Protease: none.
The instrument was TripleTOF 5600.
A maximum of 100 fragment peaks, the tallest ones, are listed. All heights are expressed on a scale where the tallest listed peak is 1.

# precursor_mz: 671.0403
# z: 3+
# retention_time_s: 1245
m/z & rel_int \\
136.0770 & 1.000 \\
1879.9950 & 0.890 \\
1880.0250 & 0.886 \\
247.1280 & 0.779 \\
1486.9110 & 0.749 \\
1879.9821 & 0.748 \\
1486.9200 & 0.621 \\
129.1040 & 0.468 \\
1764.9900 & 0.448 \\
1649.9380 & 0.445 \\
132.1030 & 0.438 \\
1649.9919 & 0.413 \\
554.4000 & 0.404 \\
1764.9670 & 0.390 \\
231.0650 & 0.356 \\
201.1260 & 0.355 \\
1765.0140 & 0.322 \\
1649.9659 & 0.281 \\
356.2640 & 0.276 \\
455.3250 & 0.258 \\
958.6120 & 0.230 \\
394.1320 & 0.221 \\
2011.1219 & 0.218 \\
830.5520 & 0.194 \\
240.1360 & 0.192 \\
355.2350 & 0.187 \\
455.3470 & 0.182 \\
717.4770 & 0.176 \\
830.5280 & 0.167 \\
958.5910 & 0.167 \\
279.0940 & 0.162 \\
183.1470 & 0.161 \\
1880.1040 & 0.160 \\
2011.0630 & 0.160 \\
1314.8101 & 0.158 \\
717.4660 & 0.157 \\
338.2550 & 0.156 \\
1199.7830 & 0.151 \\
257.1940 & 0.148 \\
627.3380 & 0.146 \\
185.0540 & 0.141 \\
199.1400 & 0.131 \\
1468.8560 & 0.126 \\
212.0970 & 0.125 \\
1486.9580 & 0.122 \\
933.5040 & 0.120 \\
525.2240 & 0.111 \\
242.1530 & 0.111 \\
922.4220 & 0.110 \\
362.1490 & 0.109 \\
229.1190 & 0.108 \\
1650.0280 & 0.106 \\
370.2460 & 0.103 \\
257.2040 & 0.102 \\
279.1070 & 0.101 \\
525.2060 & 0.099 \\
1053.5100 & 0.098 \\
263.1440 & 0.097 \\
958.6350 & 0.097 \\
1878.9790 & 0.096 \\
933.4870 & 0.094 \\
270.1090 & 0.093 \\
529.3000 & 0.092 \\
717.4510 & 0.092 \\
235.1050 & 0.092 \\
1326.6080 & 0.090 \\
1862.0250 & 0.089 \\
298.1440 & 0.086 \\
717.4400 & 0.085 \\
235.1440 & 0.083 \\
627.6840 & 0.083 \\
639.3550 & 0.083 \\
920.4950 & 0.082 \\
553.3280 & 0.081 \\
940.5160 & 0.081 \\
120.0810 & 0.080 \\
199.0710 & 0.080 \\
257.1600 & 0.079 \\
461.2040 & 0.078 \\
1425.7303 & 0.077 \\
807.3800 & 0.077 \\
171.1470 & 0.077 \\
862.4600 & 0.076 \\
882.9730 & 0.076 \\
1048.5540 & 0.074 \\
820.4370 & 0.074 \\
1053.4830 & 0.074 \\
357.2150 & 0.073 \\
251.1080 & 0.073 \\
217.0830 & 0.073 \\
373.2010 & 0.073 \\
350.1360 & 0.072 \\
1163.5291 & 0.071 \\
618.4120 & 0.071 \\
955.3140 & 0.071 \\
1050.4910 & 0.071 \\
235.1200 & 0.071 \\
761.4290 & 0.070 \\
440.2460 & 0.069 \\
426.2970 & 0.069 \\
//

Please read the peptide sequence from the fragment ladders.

The precursor ion at m/z 671.0403 carries charge 3+, so its neutral mass is 2010.099 Da.

y series read C-terminus first; origin at water plus a proton (19.018):
y1 132.1030: +113.0852 = L/I
y2 247.1280: +115.0250 = D
y3 362.1490: +115.0210 = D
y4 525.2240: +163.0750 = Y
y? 1053.5100: +528.2860 = an unresolved gap
Remainder from the last y ion to MH+: 957.60 = an unresolved gap

b series, N-terminal end first, starting from the mass of a proton (1.007):
b2 257.1940: +256.1867 = tentatively K + K
b3 356.2640: +99.0700 = V
b4 455.3250: +99.0610 = V
b5 554.4000: +99.0750 = V
b6 717.4660: +163.0660 = Y
b7 830.5520: +113.0860 = L/I
b8 958.6120: +128.0600 = Q
b10 1199.7830: +241.1710 = a gap (could be K + L/I, in either order)
b11 1314.8101: +115.0271 = D
b13 1486.9110: +172.1009 = a gap (could be A + T, in either order)
b14 1649.9659: +163.0549 = Y
b15 1764.9900: +115.0241 = D
b16 1880.0250: +115.0350 = D
How far from the last b ion to MH+ minus water? 113.07 = L/I

The steps fix [gap 256.1867]VVVYLQ[gap 241.1710]D[gap 172.1009]YDDL, where a mass stands for residues that they leave open. Each L may be isoleucine.

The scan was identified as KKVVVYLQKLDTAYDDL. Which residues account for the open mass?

256.1867 Da is KK, whose residues add up to 256.190.
241.1710 Da is KL, whose residues add up to 241.179.
172.1009 Da is TA, whose residues add up to 172.085.
Total: 2010.104 Da calculated, 2010.099 Da from the precursor.

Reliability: 99%
Interpreted peaks: b2^2+ 129.1040 | y1 132.1030 | immonium Y 136.0770 | int DT-H2O 199.0710 | int DT 217.0830 | y2-H2O 229.1190 | y2 247.1280 | int QK 257.1600 | b2 257.1940 | b3-H2O 338.2550 | int AYD 350.1360 | b3 356.2640 | int KLD 357.2150 | y3 362.1490 | int LQK 370.2460 | b4 455.3250 | y4 525.2240 | b5 554.4000 | b6 717.4660 | b7 830.5520 | y16-NH3^2+ 933.5040 | b16^2+ 940.5160 | b8 958.6120 | y9 1053.5100 | b10 1199.7830 | b11 1314.8101 | b13 1486.9110 | b14 1649.9659 | b15 1764.9900 | b16-H2O 1862.0250 | b16 1880.0250 | precursor 2011.1219